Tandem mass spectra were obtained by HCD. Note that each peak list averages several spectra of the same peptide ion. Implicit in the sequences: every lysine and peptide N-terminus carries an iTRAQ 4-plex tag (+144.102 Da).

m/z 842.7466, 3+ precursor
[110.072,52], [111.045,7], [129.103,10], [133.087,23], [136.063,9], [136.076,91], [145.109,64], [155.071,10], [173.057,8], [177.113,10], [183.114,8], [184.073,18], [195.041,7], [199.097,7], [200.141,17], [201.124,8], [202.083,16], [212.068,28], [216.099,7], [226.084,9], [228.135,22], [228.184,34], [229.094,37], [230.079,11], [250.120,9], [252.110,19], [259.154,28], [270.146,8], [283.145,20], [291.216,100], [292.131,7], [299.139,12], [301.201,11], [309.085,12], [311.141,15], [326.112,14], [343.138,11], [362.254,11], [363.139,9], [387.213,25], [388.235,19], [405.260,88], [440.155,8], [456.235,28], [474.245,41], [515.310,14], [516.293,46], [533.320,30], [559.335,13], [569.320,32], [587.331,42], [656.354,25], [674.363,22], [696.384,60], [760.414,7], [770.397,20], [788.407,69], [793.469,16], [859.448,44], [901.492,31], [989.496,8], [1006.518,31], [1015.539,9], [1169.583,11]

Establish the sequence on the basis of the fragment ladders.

Since the precursor at m/z 842.7466 has charge 3+, its neutral mass is 2525.218 Da.

In the y series, reading runs from the C-terminus and begins at water plus a proton (19.018):
y1 291.216: +272.198 = K(+144.10)
y2 405.260: +114.044 = N
y3 533.320: +128.060 = Q
y4 696.384: +163.064 = Y
y5 859.448: +163.064 = Y
y6 1006.518: +147.070 = F
y7 1169.583: +163.065 = Y
End of the y ladder to MH+: 1356.64 = an unresolved gap

b ladder as read from the N-terminus, with a proton (1.007) as the base:
b1 259.154: +258.147 = N with the terminal +144.10
b2 387.213: +128.059 = Q
b3 474.245: +87.032 = S
b4 587.331: +113.086 = L/I
b5 674.363: +87.032 = S
b6 788.407: +114.044 = N
b7 901.492: +113.085 = L/I
b8 1015.539: +114.047 = N

Joining the ladders at b 1015.539 and y 1169.583: 342.11 = an unresolved gap

These singly charged ions give only part of the sequence: NQSLSNLN[gap 342.11]YFYYQNK. Read L as L or I.

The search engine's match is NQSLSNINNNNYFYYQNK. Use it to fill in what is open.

342.11 Da is NNN, whose residues add up to 342.129.
Total: 2525.218 Da calculated, 2525.218 Da from the precursor.

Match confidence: near certain, 99%
Annotation:
291.216 → y_1
405.260 → y_2
533.320 → y_3
696.384 → y_4
859.448 → y_5
1006.518 → y_6
1169.583 → y_7
259.154 → b_1
387.213 → b_2
474.245 → b_3
587.331 → b_4
674.363 → b_5
788.407 → b_6
901.492 → b_7
1015.539 → b_8
388.235 → y_2-NH3
515.310 → y_3-H2O
516.293 → y_3-NH3
989.496 → y_6-NH3
456.235 → b_3-H2O
569.320 → b_4-H2O
656.354 → b_5-H2O
770.397 → b_6-H2O
559.335 → a_4
760.414 → a_6
183.114 → internal-SL-H2O
184.073 → internal-SN-H2O
200.141 → internal-NI-CO
201.124 → internal-SL
202.083 → internal-SN
216.099 → internal-QS
228.135 → internal-NI
229.094 → internal-NN
283.145 → internal-YF-CO
292.131 → internal-YQ
311.141 → internal-YF
343.138 → internal-NNN
136.076 → imm Y
145.109 → intact tag